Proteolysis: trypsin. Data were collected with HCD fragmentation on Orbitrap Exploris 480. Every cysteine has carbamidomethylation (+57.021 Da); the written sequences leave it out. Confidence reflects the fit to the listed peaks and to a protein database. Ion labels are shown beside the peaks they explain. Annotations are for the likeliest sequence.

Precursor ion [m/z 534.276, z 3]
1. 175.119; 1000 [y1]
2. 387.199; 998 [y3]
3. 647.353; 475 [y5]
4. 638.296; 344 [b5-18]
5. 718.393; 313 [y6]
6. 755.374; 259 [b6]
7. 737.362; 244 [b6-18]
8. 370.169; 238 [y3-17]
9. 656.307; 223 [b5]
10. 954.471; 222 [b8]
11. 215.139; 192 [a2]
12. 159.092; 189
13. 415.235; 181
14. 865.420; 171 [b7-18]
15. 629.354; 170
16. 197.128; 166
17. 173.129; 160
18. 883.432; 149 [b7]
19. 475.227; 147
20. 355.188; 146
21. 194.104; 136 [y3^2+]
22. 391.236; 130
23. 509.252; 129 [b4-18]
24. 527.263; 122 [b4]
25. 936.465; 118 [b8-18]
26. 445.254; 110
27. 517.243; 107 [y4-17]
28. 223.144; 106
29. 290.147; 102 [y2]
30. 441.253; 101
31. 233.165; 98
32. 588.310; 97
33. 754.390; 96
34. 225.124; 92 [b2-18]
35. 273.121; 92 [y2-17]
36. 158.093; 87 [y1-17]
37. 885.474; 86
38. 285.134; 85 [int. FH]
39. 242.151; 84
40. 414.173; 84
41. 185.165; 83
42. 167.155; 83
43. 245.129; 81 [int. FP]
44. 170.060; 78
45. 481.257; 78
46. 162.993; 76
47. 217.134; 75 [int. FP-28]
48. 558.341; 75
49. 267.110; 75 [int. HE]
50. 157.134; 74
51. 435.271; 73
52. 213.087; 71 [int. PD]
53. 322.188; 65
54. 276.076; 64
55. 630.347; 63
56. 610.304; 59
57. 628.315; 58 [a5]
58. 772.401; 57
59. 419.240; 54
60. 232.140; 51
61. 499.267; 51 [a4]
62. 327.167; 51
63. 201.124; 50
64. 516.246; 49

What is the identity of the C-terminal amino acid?
That is arginine (R).

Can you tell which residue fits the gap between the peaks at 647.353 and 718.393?
Between the peaks lies a gap of 71.040, matching alanine (A), for which the residue mass is 71.037.

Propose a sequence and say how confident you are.
ELFHEVQALFPDR (99%)

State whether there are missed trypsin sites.
None present.

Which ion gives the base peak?
m/z 175.119 is identified as y1, representing the last residue (R), charge 1+.

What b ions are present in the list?
b4, b5, b6, b7 and b8.